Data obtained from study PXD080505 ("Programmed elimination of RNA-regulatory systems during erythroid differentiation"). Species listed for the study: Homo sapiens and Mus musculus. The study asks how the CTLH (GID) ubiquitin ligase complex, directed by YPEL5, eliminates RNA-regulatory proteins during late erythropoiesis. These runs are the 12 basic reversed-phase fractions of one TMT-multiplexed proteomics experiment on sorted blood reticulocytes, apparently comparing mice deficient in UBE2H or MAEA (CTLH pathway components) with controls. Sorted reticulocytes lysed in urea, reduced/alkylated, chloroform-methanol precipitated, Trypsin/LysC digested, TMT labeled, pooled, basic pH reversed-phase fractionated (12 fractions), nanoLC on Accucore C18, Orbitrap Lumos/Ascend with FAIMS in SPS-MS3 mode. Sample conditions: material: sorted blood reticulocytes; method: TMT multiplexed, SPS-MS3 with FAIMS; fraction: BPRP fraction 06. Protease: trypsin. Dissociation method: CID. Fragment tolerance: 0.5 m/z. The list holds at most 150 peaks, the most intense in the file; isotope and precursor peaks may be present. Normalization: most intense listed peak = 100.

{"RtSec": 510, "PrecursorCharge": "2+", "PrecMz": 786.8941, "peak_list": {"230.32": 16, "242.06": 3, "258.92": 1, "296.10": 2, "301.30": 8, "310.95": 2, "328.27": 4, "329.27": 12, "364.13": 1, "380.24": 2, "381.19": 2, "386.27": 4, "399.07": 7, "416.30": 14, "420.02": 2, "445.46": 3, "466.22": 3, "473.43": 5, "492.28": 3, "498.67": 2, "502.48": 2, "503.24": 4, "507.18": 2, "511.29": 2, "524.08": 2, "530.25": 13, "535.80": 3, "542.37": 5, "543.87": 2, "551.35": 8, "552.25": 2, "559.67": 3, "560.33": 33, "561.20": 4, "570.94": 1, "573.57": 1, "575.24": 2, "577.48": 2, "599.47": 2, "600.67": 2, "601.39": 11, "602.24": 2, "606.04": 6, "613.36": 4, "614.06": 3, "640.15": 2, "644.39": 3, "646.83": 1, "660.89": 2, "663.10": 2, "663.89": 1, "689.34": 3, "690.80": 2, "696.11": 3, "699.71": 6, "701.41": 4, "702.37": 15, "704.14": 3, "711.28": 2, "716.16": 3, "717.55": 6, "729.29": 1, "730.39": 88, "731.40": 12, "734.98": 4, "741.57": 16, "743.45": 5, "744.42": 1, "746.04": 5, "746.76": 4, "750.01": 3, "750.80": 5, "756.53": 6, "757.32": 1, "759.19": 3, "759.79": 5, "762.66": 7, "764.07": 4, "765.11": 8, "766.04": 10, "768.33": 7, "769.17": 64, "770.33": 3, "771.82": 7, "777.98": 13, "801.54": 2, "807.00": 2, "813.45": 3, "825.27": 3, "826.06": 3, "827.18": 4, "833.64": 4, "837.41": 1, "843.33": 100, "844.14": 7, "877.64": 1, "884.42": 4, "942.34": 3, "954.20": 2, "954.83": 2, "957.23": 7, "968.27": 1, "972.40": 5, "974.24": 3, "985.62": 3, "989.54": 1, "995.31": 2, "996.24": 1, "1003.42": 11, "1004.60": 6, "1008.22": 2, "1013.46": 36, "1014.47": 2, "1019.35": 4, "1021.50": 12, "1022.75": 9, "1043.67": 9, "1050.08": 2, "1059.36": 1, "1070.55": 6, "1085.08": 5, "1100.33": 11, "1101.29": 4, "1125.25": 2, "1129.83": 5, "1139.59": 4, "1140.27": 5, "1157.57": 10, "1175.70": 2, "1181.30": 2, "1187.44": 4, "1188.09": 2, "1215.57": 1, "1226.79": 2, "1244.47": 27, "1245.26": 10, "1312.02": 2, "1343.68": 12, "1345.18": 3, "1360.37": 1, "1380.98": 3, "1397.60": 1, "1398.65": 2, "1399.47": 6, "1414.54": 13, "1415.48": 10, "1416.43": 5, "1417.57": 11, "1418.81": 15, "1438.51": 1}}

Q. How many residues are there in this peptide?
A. The peptide is 15 residues long.

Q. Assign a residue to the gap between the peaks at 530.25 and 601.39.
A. Peak-to-peak difference 71.14; matches alanine (A), residue mass 71.04.

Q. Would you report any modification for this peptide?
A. Yes, this peptide has a TMT 6/10/11-plex tag on the N-terminus.

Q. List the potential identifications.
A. {"(tmt)-VGSGAEPGEGSPGSR": 0.99}

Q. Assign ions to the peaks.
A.
- y9, 843.33
- b6, 730.39
- b9, 1013.46
- y6, 560.33
- y14, 1244.47
- a6, 702.37
- y4, 416.30
- precursor-H2O++, 777.98
- b4, 530.25
- b1, 329.27
- b6 13C, 731.40
- b5, 601.39
- b11, 1157.57
- y11, 1043.67
- y9 13C, 844.14
- b10, 1070.55
- b3, 473.43
- y10, 972.40
- y6 13C, 561.20
- b11-H2O, 1139.59
- y13, 1187.44
- y5, 503.24
- b8, 884.42
- b2, 386.27
- y7, 689.34
- b9 13C, 1014.47
- b5 13C, 602.24
- b14, 1398.65

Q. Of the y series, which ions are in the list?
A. y4, y5, y6, y7, y9, y10, y11, y13 and y14.

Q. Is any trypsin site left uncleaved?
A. No.